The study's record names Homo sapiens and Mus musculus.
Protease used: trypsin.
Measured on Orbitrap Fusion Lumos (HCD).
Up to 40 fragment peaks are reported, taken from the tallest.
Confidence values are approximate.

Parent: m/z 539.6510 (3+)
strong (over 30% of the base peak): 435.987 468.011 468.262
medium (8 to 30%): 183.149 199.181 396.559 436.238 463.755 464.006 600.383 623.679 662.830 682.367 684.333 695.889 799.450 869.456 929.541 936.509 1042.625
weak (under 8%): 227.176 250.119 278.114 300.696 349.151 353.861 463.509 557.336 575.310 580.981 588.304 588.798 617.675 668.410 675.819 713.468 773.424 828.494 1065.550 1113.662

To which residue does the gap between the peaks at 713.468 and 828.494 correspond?
Difference 115.026, in line with aspartate (D) (residue mass 115.027).

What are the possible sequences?
ILNYALTDIPSLRK - firm

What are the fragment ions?
| m/z | ion |
|---|---|
| 199.181 | a2 |
| 227.176 | b2 |
| 300.696 | y5^2+ |
| 557.336 | y10^2+ |
| 600.383 | y5 |
| 695.889 | y12^2+ |
| 713.468 | y6 |
| 828.494 | y7 |
| 929.541 | y8 |
| 1042.625 | y9 |
| 1113.662 | y10 |